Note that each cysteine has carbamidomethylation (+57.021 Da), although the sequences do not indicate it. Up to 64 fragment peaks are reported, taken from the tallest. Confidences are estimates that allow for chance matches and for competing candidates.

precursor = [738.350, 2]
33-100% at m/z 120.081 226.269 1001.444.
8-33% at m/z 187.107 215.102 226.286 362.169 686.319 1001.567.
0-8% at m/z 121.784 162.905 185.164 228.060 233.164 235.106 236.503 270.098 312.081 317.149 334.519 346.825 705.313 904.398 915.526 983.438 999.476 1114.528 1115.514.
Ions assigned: 120.081 Imm-F | 187.107 a2 | 215.102 b2 | 235.106 int(AY) | 362.169 b3 | 686.319 y5 | 904.398 y6 | 1001.444 y7 | 1114.528 y8
Proposed peptides:
1) DVFLPW(diox)YNAYR: 90%
PTMs: dioxidation on W6 | Formula: C71H94N16O19 | Matched intensity: 55% | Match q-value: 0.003 | Source protein: isoleucine--tRNA ligase (CHLRE_16g651750v5, A8J9F3) | Residues: 675-685 | Species: Chlamydomonas reinhardtii | Order taken from the database: D1-V2, Y7-R11

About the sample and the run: The study covers Synechocystis sp. PCC 6803 and Chlamydomonas reinhardtii. Recorded for this sample: extract: co-immunoprecipitation eluate, in-gel trypsin digest. Proteins were subjected to digestion with trypsin. Fragmentation: HCD.